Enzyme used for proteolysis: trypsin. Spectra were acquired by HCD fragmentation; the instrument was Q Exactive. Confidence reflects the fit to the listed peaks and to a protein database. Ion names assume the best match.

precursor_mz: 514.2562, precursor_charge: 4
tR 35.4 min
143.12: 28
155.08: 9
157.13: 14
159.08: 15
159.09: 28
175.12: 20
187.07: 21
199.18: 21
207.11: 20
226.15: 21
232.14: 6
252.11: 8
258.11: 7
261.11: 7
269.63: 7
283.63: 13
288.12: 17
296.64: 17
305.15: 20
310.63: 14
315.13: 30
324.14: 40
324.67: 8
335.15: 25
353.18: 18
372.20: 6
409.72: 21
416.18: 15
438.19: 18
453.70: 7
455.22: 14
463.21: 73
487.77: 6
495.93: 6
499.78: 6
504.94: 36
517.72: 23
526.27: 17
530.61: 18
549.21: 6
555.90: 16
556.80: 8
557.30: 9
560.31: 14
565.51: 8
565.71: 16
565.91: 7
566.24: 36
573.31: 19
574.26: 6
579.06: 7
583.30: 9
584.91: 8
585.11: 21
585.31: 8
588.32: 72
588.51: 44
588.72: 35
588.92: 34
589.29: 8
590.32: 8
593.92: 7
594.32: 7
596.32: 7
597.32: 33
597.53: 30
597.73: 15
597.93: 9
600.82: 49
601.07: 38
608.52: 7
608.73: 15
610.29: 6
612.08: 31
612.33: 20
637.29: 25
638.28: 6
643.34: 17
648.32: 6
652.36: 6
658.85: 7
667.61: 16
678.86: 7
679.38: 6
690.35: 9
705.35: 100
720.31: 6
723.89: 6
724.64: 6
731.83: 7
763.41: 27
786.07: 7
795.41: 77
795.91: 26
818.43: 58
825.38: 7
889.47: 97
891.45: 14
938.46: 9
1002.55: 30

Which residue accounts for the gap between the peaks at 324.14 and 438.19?
With a residue mass of 114.04, asparagine (N) matches the gap of 114.05.

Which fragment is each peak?
y1 at 175.12 | y2 at 335.15 | y3 at 463.21 | y4 at 705.35 | y4²⁺ at 353.18 | y5 at 818.43 | y5²⁺ at 409.72 | y6 at 889.47 | y7 at 1002.55 | y10²⁺ at 658.85 | b2 at 324.14 | b3 at 438.19 | b4 at 566.24 | b4²⁺ at 283.63 | b5 at 637.29 | b4-NH3 at 549.21 | b5-NH3²⁺ at 310.63 | b8-H2O²⁺ at 453.70 | b9-H2O²⁺ at 517.72 | b10-H2O²⁺ at 574.26 | int(TGE) at 288.12 | int(GEQ) at 315.13 | int(TGEQ) at 416.18 | Imm-W at 159.09

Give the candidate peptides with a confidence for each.
WHNQATGEQIAIK(gg)QC(cam)R (confidence 99%)